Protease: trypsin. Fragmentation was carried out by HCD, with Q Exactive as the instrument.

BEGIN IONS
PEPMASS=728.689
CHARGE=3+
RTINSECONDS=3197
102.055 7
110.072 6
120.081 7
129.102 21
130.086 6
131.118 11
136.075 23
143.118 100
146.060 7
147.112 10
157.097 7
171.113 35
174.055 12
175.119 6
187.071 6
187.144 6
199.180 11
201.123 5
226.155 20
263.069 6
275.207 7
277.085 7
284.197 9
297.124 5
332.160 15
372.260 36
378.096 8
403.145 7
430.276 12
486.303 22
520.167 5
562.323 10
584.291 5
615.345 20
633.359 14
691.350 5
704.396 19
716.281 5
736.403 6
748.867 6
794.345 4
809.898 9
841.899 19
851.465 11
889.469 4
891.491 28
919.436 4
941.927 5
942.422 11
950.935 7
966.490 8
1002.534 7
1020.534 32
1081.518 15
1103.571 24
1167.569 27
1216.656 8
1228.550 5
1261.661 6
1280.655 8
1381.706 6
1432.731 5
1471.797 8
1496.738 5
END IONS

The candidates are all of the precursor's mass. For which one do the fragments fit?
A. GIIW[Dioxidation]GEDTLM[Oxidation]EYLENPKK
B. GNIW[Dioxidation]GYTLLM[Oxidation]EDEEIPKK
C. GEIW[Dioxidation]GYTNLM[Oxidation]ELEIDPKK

A

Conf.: 90%
Interpreted peaks:
  102.055 E immonium
  129.102 y1-H2O
  130.086 y1-NH3
  136.075 Y immonium
  143.118 a2
  147.112 y1
  171.113 b2
  187.071 internal GE
  226.155 internal PK
  275.207 y2
  277.085 internal M[Oxidation]E
  284.197 b3
  332.160 internal IW[Dioxidation]
  372.260 y3
  403.145 internal GEDT
  486.303 y4
  520.167 internal W[Dioxidation]GED
  584.291 y9++
  615.345 y5
  691.350 y11++
  748.867 y12++
  809.898 y14-CH4SO++
  841.899 y14++
  891.491 y7
  941.927 y15-H2O++
  942.422 y15-NH3++
  950.935 y15++
  1020.534 y8
  1103.571 y9-CH4SO
  1167.569 y9
  1216.656 y10-CH4SO
  1280.655 y10
  1381.706 y11
  1432.731 y12-CH4SO
  1496.738 y12